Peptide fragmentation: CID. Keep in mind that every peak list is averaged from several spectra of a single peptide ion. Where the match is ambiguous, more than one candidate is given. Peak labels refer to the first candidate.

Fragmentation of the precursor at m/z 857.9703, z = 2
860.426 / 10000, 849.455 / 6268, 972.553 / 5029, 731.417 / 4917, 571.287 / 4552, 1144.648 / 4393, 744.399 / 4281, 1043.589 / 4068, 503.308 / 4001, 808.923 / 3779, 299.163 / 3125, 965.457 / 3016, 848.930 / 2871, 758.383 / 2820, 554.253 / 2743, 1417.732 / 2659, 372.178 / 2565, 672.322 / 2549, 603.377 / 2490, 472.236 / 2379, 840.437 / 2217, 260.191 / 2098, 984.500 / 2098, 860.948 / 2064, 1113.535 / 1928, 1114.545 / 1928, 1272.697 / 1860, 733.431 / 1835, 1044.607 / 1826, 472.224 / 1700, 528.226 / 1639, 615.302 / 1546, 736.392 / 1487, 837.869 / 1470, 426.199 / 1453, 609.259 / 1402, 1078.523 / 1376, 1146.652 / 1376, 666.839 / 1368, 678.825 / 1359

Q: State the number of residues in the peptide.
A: Length: 17 residues.

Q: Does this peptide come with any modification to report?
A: No, there is none to report.

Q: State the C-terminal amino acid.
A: K, that is, lysine.

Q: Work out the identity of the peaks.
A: 260.191 [y2] | 299.163 [b3] | 426.199 [b5-NH3] | 503.308 [y5] | 554.253 [b6-NH3] | 571.287 [b6] | 672.322 [b7] | 731.417 [y7] | 744.399 [y15++] | 848.930 [parent-H2O++] | 849.455 [parent-NH3++] | 972.553 [y9] | 984.500 [b10] | 1043.589 [y10] | 1044.607 [y10 isotope] | 1113.535 [b11] | 1114.545 [b11 isotope] | 1144.648 [y11] | 1272.697 [y12]

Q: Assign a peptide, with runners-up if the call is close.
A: VQASGQTALQEVGSVIK
Match probability: 99%

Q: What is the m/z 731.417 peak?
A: mz=731.417; ion=y7; description=the last 7 residues (EVGSVIK), charge 1+

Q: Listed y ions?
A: y2, y5, y7, y9, y10, y11, y12 and y15.